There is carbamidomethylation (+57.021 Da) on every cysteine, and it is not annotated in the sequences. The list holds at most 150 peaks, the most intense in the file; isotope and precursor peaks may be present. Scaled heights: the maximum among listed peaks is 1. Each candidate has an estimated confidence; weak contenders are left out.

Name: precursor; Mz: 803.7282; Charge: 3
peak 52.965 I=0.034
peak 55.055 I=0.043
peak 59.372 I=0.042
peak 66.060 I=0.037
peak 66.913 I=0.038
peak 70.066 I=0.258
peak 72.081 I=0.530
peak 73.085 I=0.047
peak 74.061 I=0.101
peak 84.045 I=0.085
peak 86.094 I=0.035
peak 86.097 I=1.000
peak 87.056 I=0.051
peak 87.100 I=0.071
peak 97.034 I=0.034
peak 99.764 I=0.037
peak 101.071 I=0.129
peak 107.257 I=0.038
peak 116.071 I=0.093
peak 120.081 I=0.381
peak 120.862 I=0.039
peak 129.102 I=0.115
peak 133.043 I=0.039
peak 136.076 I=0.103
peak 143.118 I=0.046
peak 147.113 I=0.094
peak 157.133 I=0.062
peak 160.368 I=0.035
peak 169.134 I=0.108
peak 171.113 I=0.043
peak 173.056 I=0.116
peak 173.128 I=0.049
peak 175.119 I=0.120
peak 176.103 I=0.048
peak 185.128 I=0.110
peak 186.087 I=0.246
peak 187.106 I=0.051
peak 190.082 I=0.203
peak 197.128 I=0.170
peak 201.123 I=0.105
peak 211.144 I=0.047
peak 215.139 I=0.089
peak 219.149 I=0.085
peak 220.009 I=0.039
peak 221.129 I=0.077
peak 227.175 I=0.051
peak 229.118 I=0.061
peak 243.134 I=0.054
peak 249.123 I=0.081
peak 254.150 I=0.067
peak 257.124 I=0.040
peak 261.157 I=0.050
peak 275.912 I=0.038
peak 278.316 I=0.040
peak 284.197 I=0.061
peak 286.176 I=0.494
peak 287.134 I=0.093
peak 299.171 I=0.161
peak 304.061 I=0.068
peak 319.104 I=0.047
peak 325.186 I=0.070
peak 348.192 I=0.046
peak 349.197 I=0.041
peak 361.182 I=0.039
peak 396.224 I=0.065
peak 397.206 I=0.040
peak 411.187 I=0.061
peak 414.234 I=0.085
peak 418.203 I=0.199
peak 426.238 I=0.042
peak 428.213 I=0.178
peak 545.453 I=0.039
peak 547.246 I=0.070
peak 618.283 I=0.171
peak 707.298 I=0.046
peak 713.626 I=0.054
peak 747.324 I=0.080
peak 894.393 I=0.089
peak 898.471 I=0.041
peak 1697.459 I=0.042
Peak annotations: {"175.119": "y1", "361.182": "y3", "418.203": "y4", "547.246": "y5", "618.283": "y6", "747.324": "y7", "894.393": "y8", "287.134": "y2-NH3", "257.124": "internal ANA", "299.171": "internal NAI", "348.192": "internal FVT", "72.081": "immonium V", "74.061": "immonium T", "84.045": "immonium E-H2O", "86.097": "immonium L/I", "87.056": "immonium N", "101.071": "immonium Q", "120.081": "immonium F", "73.085": "immonium V 13C", "87.100": "immonium L/I 13C"}
ID: ADKANAIDLFVTGQAFEAEGGER
Confidence: highly likely, 90%
Molecular formula: C104H161N29O37; Monoisotopic mass: 2408.1608 Da; Error: +0.8 ppm; Bonds covered: 7 of 22; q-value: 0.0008; Protein: Bifunctional purine biosynthesis protein ADE16 (ADE16, J9VJP1); Taxon: Cryptococcus neoformans; Neutral mass: 2408.163 Da; Residues whose order the peaks leave open: A1-A15, G21-E22

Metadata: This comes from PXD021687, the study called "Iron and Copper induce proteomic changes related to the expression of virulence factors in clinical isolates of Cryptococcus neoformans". The sample was obtained from Cryptococcus neoformans VNI. Recorded for this sample: strain: clinical isolate 2807 (VNI); material: cytoplasmic protein extract of yeast cells; medium: minimal medium. Protein cleavage by trypsin. Instrument for these spectra: Q Exactive HF.